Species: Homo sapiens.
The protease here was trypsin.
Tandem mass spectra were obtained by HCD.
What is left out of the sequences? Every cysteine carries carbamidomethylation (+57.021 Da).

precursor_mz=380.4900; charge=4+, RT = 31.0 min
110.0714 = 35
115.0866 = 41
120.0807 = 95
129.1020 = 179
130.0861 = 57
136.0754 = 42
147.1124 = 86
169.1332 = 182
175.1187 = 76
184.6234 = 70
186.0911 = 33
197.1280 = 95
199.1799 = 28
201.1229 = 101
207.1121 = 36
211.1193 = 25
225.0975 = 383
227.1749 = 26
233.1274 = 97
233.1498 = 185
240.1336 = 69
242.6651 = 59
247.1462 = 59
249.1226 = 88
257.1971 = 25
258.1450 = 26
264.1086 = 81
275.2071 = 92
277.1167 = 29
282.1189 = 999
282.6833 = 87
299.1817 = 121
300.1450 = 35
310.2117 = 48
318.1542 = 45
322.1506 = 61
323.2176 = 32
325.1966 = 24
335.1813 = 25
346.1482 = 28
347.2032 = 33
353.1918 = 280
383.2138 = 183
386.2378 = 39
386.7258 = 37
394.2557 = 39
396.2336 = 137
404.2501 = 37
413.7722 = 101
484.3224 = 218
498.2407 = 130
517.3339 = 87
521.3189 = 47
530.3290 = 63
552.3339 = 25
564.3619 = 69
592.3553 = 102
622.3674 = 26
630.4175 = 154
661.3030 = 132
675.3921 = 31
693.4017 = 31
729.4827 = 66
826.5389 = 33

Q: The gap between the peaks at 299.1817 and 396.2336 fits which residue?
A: The distance between the peaks is 97.0519, which fits the residue mass of proline (P), 97.0528.

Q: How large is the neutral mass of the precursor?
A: In daltons, 1517.931, from (m/z − 1.00728) × 4.

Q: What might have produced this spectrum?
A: AARPPVTPVLLEKK
Estimated confidence: high

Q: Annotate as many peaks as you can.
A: y1-H2O at 129.1020 | y5 at 630.4175 | b4 at 396.2336 | b3 at 299.1817 | b6 at 592.3553 | y7++ at 413.7722 | y2 at 275.2071 | y4 at 517.3339 | y1 at 147.1124 | a6 at 564.3619 | y6 at 729.4827 | b5++ at 247.1462 | y1-NH3 at 130.0861 | PVL internal at 310.2117 | a2 at 115.0866 | y3-H2O at 386.2378 | b8-H2O++ at 386.7258 | y3 at 404.2501 | b7++ at 347.2032 | y7 at 826.5389 | b7 at 693.4017 | b7-H2O at 675.3921 | PVLLE internal at 552.3339 | y2-H2O at 257.1971 | ARP internal at 325.1966

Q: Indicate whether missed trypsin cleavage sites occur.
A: Yes: after K13 (1 in all).

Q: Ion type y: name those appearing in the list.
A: y1, y2, y3, y4, y5, y6 and y7.

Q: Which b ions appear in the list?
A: b3, b4, b5, b6 and b7.